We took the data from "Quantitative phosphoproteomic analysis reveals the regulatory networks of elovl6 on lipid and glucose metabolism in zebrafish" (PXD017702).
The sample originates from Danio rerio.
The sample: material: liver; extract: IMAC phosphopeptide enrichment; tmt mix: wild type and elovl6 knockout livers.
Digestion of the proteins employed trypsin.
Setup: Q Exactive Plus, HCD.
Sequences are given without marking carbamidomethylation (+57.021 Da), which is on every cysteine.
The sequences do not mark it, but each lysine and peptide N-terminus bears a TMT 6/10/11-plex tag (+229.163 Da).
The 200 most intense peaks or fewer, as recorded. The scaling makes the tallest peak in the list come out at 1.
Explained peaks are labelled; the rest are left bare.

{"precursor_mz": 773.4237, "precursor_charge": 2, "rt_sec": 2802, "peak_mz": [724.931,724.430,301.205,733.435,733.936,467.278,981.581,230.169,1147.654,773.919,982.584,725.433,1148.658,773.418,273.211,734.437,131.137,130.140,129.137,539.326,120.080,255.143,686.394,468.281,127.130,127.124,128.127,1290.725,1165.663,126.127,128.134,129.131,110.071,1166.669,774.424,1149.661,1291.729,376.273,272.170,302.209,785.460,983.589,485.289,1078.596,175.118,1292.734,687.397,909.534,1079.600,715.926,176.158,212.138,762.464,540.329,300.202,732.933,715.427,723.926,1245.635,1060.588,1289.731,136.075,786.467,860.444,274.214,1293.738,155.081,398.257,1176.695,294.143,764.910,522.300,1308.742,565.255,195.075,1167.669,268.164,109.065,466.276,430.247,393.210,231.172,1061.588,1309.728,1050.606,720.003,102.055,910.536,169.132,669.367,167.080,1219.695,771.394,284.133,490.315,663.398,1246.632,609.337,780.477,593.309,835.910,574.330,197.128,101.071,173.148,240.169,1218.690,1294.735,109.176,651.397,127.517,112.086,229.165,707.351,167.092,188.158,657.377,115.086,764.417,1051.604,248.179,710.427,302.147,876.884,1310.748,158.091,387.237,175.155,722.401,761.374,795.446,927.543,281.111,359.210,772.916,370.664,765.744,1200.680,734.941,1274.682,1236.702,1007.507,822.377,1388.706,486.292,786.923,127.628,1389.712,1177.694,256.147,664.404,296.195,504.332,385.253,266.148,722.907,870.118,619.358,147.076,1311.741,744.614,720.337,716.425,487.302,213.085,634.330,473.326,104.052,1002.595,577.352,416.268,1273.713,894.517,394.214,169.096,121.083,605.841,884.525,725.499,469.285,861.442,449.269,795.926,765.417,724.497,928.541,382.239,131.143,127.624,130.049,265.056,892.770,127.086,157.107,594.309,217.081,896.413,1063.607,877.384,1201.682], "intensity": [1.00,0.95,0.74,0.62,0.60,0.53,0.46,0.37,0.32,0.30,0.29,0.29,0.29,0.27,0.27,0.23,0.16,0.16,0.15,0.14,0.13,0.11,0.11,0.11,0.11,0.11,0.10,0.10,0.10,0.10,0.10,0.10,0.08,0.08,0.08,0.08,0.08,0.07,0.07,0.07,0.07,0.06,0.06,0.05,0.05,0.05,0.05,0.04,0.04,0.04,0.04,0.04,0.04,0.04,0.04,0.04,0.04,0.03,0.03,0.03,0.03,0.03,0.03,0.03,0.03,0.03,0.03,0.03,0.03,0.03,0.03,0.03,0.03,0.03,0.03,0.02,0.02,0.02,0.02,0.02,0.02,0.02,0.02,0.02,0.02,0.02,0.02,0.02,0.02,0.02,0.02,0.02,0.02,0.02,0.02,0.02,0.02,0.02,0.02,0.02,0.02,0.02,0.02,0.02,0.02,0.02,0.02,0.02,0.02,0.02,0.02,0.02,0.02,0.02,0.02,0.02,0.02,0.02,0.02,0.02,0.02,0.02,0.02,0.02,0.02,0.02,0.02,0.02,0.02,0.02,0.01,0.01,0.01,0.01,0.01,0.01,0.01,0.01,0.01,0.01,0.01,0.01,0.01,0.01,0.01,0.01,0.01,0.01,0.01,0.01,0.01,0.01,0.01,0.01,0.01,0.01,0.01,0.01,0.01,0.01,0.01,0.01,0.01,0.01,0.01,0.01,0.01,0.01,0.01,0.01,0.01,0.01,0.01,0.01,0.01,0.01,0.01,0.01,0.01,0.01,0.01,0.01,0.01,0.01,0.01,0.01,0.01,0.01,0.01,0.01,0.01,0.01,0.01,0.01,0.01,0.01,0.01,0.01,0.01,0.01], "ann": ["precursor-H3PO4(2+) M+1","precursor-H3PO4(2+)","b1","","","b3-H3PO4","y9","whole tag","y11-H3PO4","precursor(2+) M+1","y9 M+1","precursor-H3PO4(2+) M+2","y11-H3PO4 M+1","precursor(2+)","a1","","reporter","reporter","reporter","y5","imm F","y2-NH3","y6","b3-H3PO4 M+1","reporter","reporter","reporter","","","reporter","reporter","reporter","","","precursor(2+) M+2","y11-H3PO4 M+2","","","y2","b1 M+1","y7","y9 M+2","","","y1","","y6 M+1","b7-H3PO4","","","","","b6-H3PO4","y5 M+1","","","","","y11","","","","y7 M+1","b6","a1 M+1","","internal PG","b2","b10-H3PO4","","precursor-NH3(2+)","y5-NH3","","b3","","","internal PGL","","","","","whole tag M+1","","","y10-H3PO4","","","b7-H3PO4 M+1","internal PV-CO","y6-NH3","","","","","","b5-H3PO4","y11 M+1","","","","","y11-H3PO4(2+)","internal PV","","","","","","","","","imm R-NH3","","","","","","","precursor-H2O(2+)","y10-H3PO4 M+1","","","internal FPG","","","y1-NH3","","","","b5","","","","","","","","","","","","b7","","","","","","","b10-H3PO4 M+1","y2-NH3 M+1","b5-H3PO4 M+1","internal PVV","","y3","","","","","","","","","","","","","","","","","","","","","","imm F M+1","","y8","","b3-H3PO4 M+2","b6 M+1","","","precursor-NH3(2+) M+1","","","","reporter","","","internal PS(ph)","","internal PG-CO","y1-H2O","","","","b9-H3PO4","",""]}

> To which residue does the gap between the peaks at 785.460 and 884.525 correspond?
gap=99.065; residue=valine (V); residue mass=99.068

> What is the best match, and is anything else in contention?
1) APS(ph)PVVFPGLPR (0.99)